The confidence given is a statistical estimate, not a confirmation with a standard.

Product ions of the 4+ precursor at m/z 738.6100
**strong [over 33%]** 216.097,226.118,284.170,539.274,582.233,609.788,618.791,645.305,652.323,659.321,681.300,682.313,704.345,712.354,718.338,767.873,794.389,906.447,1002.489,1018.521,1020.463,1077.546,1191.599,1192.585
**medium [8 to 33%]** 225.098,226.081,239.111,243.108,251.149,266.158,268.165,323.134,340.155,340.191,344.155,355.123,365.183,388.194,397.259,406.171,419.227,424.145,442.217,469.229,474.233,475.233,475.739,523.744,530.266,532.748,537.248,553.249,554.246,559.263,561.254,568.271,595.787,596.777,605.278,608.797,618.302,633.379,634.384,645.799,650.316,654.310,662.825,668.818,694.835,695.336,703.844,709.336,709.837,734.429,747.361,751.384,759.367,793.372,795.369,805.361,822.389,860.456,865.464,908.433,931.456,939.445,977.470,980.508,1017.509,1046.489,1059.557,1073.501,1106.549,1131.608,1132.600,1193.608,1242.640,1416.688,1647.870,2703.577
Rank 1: VPGNFHVSTHSATAQPQN(+0.98)PDMTHVIHK
Match confidence: 0.50
Other possibilities: VPGNFHVSTHSATAQPQ(+0.98)NPDMTHVIHK (0.25); VPGNFHVSTHSATAQPQNPDMTHVIHK as its M+1 isotope (0.10)
Source protein: Endoplasmic reticulum-Golgi intermediate compartment protein 1 (ERGIC1, Q969X5)
Neutral mass: 2950.411 Da
Peak annotations, taking the likeliest candidate:
  266.158 y2-H2O
  284.170 y2
  397.259 y3
  530.266 y9-H2O++
  539.274 y9++
  553.249 int. PGNFH
  582.233 int. PDMTH
  608.797 b12-H2O++
  633.379 y5
  652.323 b6
  659.321 b13-H2O++
  681.300 int. PDMTHV
  694.835 b14-H2O++
  695.336 b14-NH3++
  703.844 b14++
  709.336 y12++
  734.429 y6
  751.384 b7
  759.367 b15-NH3++
  767.873 b15++
  865.464 y7
  977.470 b19-H2O++
  980.508 y8
  1059.557 y9-H2O
  1077.546 y9
  1192.585 y10

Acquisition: Species sampled: Homo sapiens. Cleaved with trypsin. Fragmentation mode: HCD.